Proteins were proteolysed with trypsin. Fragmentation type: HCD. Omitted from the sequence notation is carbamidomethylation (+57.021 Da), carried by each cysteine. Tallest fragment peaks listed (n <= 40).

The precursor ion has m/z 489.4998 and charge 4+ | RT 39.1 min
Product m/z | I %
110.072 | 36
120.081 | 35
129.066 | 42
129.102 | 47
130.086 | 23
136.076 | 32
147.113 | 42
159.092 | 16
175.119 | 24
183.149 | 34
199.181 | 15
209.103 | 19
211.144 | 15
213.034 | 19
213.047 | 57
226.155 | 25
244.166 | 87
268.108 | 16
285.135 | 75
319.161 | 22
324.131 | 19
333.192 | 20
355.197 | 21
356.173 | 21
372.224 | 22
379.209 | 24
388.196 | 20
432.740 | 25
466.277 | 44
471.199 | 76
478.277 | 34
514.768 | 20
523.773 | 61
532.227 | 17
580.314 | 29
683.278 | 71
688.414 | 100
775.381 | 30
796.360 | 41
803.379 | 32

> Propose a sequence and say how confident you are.
FHADPDIIGTIHQHEPK, probability 0.99

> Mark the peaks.
244.17 (y2) | 471.20 (b4) | 285.14 (b2) | 683.28 (b6) | 523.77 (y9^2) | 129.10 (y1-H2O) | 147.11 (y1) | 796.36 (b7) | 110.07 (imm. H) | 120.08 (imm. F) | 775.38 (y6) | 580.31 (y10^2) | 226.16 (y2-H2O) | 379.21 (IHQ internal) | 130.09 (y1-NH3) | 356.17 (b3) | 355.20 (y3-H2O) | 514.77 (y9-H2O^2) | 388.20 (y6^2) | 324.13 (HAD internal) | 209.10 (HA internal) | 532.23 (HQHE internal)

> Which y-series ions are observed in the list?
y1, y2, y6, y9 and y10.